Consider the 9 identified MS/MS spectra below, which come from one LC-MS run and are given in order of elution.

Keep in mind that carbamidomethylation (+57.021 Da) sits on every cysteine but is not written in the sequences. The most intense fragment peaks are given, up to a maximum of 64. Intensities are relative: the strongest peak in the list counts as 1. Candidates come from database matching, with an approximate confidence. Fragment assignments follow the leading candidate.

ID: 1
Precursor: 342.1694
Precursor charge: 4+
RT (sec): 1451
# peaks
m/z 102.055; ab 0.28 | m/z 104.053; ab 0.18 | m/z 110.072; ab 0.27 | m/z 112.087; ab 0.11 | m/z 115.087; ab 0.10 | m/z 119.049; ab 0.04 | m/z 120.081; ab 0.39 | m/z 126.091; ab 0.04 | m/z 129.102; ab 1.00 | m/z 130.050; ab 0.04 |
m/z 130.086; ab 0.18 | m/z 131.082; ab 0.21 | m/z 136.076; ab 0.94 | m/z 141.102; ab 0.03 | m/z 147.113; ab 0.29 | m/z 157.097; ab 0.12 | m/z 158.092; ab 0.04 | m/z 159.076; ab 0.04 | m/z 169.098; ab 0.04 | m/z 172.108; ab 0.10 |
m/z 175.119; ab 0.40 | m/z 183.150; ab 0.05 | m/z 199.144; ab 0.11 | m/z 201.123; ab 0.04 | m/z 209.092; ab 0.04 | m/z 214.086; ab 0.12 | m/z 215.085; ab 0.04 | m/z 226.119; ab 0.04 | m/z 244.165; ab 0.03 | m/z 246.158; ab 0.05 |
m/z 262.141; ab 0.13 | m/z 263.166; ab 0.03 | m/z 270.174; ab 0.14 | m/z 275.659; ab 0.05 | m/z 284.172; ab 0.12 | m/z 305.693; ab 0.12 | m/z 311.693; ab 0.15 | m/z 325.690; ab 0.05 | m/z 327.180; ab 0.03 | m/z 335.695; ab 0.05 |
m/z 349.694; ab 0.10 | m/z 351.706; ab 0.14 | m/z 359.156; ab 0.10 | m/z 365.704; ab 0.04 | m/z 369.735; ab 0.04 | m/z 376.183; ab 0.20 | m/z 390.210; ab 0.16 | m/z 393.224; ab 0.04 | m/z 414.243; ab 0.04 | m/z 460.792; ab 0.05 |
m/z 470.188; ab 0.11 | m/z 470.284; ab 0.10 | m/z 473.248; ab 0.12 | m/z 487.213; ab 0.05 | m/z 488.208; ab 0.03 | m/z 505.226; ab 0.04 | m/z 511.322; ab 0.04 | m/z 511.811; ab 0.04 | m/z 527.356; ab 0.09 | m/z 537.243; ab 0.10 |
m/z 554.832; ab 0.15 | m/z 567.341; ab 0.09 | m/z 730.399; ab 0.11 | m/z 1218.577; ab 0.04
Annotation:
  147.113 y1 +K
  262.141 y2 +D
  376.183 y3 +N
  505.226 y4 +E
  567.341 b5
  284.172 b5++
  349.694 b6++ +M
  129.102 y1-H2O
  130.086 y1-NH3
  359.156 y3-NH3
  487.213 y4-H2O
  275.659 b5-NH3++
  102.055 immonium E
  104.053 immonium M
  112.087 immonium R-NH3
  136.076 immonium Y
Call: RKNPAMYENDK
Probability: 99%
Mods: none | Protein match: Cytochrome b-c1 complex subunit 8 (Uqcrq, Q9CQ69) | Observed mass: 1364.648 Da

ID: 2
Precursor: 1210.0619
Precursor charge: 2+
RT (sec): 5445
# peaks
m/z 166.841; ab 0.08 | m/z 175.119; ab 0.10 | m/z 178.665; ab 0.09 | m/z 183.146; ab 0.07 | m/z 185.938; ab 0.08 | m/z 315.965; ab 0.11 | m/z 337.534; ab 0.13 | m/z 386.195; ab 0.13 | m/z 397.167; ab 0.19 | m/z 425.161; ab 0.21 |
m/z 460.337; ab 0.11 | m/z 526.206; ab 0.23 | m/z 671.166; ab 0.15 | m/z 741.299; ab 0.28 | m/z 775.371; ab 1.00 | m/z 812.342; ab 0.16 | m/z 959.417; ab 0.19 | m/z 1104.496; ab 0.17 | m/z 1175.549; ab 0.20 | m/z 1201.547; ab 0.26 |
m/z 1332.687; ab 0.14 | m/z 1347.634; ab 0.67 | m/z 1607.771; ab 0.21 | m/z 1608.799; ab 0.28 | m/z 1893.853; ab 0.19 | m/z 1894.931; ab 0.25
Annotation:
  175.119 y1 +R
  775.371 y6
  1104.496 y10
  1175.549 y11 +A
  1347.634 y13 +TA
  1607.771 y15 +FI
  425.161 b3 +[Acetyl]-MNH
  526.206 b4 +T
  741.299 b6 +SQ
  812.342 b7 +A
  959.417 b8 +F
  397.167 a3
  1201.547 p-NH3++
Call: [Acetyl]-MNHTSQAFITAASGGQPPNYER
Probability: 90%
Mods: acetylation on the N-terminus | Protein match: Interferon-induced transmembrane protein 3 (Ifitm3, Q9CQW9) | Observed mass: 2418.109 Da

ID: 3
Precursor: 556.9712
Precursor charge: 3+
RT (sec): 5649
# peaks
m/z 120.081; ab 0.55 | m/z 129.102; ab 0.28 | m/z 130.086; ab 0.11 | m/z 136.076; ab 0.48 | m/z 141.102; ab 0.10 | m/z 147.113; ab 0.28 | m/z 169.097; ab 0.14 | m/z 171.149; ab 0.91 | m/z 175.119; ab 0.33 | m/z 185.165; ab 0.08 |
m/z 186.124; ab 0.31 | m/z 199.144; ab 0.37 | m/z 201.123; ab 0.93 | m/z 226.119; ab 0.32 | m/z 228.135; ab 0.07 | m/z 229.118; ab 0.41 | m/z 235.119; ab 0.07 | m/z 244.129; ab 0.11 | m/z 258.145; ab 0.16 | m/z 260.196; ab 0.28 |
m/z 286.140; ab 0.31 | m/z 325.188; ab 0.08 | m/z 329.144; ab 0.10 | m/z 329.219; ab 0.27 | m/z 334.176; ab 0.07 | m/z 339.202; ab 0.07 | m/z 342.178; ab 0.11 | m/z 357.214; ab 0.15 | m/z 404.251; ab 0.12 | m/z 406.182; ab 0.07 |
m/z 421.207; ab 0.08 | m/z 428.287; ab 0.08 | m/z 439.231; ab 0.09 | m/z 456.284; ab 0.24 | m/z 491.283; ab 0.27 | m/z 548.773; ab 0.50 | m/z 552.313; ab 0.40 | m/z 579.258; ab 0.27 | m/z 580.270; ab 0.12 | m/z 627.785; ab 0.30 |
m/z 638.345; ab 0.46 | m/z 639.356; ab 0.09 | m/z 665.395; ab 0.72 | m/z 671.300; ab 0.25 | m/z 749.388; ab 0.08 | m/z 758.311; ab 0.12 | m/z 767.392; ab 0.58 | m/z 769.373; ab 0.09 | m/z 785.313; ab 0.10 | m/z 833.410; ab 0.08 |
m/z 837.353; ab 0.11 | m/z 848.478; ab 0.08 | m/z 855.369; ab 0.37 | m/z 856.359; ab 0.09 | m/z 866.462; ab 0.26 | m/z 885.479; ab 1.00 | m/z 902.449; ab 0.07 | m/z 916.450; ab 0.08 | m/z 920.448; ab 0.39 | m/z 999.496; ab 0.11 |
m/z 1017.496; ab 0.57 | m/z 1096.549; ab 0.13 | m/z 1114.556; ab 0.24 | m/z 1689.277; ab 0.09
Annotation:
  147.113 y1 +K
  260.196 y2 +L
  833.410 y7
  920.448 y8 +S
  1017.496 y9 +P
  1114.556 y10 +P
  199.144 b2 +VV
  129.102 y1-H2O
  130.086 y1-NH3
  357.214 y3-H2O
  902.449 y8-H2O
  999.496 y9-H2O
  1096.549 y10-H2O
  548.773 y10-H2O++
  171.149 a2
  226.119 internal VSG-H2O
  244.129 internal VSG
  258.145 internal SGL
  329.144 internal PSGS
Call: VVVSGLPPSGSWQDLK
Probability: 90%
Mods: none | Protein match: Serine/arginine-rich splicing factor 1 (Srsf1, Q6PDM2) | Observed mass: 1667.892 Da

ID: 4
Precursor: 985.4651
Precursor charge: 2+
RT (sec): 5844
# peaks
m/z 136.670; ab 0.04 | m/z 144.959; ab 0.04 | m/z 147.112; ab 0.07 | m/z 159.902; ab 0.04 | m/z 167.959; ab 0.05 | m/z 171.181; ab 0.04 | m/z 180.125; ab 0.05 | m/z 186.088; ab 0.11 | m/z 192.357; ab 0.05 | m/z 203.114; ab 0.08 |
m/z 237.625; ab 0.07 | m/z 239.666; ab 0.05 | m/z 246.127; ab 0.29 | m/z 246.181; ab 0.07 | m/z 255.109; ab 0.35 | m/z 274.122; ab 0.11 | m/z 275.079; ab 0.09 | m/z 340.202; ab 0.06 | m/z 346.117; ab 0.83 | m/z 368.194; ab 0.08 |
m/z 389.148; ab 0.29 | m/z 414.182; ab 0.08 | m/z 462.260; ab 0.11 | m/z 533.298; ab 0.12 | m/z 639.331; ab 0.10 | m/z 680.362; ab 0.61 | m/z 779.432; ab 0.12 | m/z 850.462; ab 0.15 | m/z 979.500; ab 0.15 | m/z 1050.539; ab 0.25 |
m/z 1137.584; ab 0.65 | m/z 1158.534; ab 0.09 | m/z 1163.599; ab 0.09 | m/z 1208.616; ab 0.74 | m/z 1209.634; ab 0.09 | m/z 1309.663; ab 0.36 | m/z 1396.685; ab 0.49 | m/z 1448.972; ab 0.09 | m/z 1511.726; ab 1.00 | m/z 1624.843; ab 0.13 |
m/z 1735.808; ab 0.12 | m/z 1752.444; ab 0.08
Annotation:
  147.112 y1 +K
  246.181 y2 +V
  462.260 y4 +SE
  533.298 y5 +A
  680.362 y6 +F
  779.432 y7 +V
  850.462 y8 +A
  979.500 y9 +E
  1050.539 y10 +A
  1137.584 y11 +S
  1208.616 y12 +A
  1309.663 y13 +T
  1396.685 y14 +S
  1511.726 y15 +D
  186.088 b2 +AN
  346.117 b3 +C
  246.127 internal CI-CO
  274.122 internal CI
  275.079 internal NC
  389.148 internal CID
Call: ANCIDSTASAEAVFASEVK
Probability: 99%
Mods: only the fixed ones | Protein match: rRNA 2'-O-methyltransferase fibrillarin (Fbl, P35550) | Observed mass: 1968.916 Da

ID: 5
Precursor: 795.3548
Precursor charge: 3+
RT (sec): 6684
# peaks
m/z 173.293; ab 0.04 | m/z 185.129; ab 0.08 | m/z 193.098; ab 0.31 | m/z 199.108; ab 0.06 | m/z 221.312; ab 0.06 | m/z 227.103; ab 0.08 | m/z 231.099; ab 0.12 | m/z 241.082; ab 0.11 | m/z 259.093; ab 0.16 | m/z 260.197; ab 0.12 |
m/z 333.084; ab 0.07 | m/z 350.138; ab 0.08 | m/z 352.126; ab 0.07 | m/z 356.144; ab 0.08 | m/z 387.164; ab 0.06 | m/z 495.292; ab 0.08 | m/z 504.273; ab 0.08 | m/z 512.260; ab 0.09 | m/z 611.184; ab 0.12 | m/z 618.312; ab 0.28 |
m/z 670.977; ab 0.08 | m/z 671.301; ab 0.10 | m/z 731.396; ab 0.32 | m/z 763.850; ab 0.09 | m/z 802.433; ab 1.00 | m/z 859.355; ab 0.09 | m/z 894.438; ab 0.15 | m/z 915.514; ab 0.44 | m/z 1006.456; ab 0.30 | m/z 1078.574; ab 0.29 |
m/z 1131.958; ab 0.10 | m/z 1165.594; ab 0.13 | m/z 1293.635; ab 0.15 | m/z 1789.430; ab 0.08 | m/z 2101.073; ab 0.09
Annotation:
  260.197 y2 +LK
  504.273 y4 +ED
  618.312 y5 +N
  731.396 y6 +L
  802.433 y7 +A
  915.514 y8 +I
  1078.574 y9 +Y
  350.138 b3 +GYE
  859.355 b7
  193.098 a2
  185.129 internal IA
Call: GYEQFAYDGCDYIALNEDLK
Probability: 90%
Mods: only the fixed ones | Observed mass: 2383.043 Da

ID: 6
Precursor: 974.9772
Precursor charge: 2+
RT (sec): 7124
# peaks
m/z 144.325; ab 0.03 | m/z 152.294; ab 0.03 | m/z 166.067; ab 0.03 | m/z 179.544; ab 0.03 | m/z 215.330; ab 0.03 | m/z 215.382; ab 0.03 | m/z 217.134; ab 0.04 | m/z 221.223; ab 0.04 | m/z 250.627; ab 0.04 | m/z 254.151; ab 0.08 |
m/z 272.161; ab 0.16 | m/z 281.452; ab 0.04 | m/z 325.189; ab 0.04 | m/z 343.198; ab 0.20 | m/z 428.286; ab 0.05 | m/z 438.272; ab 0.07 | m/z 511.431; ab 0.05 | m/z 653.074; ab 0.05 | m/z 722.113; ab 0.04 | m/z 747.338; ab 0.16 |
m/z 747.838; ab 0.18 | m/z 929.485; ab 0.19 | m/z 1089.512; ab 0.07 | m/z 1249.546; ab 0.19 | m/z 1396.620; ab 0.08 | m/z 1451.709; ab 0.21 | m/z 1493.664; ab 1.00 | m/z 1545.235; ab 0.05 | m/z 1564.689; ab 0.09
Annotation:
  929.485 y7
  1089.512 y8 +C
  1249.546 y9 +C
  1396.620 y10 +F
  1493.664 y11 +P
  747.338 y11++
  1564.689 y12 +A
  272.161 b3 +LGT
  254.151 b3-H2O
  438.272 b5-H2O
  325.189 internal QLT-H2O
  343.198 internal QLT
  747.838 y11++ 13C
Call: LGTLAPFCCPWEQLTR
Probability: 90%
Mods: only the fixed ones | Protein match: Processing of 1, ribonuclease P/MRP family, (S. cerevisiae) (Pop1, Q8K205) | Observed mass: 1947.940 Da

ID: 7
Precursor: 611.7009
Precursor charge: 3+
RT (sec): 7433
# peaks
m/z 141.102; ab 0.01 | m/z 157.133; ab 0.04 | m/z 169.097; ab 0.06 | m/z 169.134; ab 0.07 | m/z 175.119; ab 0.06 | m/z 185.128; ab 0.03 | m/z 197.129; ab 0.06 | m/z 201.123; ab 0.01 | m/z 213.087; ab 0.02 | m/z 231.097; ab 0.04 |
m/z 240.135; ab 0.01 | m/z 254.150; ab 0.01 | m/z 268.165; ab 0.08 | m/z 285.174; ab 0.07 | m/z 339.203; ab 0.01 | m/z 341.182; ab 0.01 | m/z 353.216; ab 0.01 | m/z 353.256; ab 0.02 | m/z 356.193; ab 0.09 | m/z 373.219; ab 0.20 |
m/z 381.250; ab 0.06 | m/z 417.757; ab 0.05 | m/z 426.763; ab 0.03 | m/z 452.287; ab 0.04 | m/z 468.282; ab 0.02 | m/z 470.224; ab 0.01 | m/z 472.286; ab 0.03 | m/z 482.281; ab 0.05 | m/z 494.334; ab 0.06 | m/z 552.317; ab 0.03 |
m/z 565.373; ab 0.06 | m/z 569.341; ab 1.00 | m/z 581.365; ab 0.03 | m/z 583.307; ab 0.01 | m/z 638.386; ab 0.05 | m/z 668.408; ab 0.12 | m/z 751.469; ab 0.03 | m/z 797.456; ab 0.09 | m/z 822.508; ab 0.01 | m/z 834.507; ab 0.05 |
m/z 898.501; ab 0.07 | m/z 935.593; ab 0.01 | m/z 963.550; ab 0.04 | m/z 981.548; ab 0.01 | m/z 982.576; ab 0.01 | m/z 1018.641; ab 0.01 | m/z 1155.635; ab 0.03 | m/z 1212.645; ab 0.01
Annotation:
  175.119 y1 +R
  373.219 y3 +PT
  472.286 y4 +V
  569.341 y5 +P
  285.174 y5++
  668.408 y6 +V
  797.456 y7 +E
  898.501 y8 +T
  1155.635 y11 +SGL
  185.128 b2 +LA
  353.216 b4 +PA
  452.287 b5 +V
  565.373 b6 +L
  822.508 b9 +LSG
  935.593 b10 +L
  356.193 y3-NH3
  552.317 y5-NH3
  157.133 a2
  141.102 internal AP-CO
  169.097 internal AP
  169.134 internal VP-CO
  197.129 internal VP
  201.123 internal LS
  213.087 internal TE-H2O
  231.097 internal TE
  240.135 internal APA
  268.165 internal PAV
  339.203 internal APAV
  381.250 internal PAVL
  494.334 internal PAVLL
  581.365 internal PAVLLS
Call: LAPAVLLSGLTEVPVPTR
Probability: 99%
Mods: none | Protein match: Sodium bicarbonate cotransporter 3 (Slc4a7, Q8BTY2) | Observed mass: 1832.081 Da

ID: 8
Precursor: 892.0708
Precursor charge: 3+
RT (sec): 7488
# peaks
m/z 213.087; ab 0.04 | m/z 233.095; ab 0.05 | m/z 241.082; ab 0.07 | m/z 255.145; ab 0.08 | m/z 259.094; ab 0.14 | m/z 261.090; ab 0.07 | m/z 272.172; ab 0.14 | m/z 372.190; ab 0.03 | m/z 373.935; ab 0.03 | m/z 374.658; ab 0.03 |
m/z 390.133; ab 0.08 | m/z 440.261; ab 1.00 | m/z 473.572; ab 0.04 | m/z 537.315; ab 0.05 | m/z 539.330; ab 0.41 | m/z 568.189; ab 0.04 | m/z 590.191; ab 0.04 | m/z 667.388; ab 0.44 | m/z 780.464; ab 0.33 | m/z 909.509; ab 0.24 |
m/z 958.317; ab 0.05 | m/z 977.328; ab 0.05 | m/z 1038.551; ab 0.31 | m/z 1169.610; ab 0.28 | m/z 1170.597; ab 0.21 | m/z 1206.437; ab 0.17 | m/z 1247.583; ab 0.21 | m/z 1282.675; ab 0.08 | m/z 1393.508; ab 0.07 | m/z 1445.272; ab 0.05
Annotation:
  272.172 y2 +PR
  440.261 y4 +PA
  539.330 y5 +V
  667.388 y6 +Q
  780.464 y7 +I
  909.509 y8 +E
  1038.551 y9 +E
  1169.610 y10 +M
  1282.675 y11 +L
  259.094 b2 +EE
  1206.437 b10
  255.145 y2-NH3
  241.082 b2-H2O
  958.317 b8-H2O
  233.095 internal ME-CO
  261.090 internal ME
  390.133 internal MEE
Call: EEETDENETEWLMEEIQVPAPR
Probability: 99%
Mods: none | Protein match: Cation-independent mannose-6-phosphate receptor (Igf2r, Q07113) | Observed mass: 2673.191 Da

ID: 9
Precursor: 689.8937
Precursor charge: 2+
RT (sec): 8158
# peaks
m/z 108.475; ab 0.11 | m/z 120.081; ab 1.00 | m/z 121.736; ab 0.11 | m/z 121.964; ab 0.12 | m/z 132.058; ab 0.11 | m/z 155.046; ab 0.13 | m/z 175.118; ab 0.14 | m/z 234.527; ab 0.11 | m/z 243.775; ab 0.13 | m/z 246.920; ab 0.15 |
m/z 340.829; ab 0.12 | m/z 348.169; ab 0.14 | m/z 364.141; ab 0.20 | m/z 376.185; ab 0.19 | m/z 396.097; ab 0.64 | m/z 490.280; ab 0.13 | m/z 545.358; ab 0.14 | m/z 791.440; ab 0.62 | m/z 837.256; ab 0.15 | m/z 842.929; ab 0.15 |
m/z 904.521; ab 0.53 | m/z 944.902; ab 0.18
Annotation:
  175.118 y1 +R
  490.280 y4 +MAL
  791.440 y7 +TSL
  904.521 y8 +L
  376.185 b3 +LDF
  120.081 immonium F
Call: LDFVLTSLMALR
Probability: 90%
Mods: none | Protein match: Regulator of microtubule dynamics protein 3 (Rmdn3, Q3UJU9) | Observed mass: 1377.773 Da

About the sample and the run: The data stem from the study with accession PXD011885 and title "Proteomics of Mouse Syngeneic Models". This sample is of Mus musculus origin. Sample conditions: strain: 4T1; tumor type: breast cancer; extract: membrane-enriched fraction. Protease for the digest: trypsin. Instrument: Q Exactive (fragmentation by HCD).